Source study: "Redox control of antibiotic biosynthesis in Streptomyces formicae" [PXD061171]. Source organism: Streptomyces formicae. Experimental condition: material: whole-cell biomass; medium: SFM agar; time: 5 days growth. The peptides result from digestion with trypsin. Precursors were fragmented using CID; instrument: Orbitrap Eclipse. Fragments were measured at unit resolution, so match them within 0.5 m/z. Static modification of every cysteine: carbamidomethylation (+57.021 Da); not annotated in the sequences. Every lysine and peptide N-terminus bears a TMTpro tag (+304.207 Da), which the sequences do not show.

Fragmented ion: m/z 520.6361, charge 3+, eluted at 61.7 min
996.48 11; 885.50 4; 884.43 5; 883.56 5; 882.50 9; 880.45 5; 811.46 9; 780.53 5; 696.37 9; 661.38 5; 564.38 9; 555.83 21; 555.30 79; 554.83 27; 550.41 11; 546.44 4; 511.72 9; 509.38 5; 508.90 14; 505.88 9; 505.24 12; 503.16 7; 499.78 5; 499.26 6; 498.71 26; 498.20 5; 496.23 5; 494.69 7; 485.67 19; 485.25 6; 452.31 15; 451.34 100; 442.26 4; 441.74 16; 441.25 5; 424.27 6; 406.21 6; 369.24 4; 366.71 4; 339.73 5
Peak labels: y3 2+ (339.73) | b5 2+ (441.74) | y1 (451.34) | y1 isotope (452.31) | b6 2+ (498.71) | y7-H2O 2+ (554.83) | b7 2+ (555.30) | y2 (564.38) | y3-NH3 (661.38) | b3 (696.37) | b4 (811.46) | b5 (882.50) | b5 isotope (883.56) | b6 (996.48)
Peptide candidates: {"EYVDANIK": "65%", "EYVDANLK": "30%"}
The I/L forms fit the peaks equally well.
Observed mass: 1558.886 Da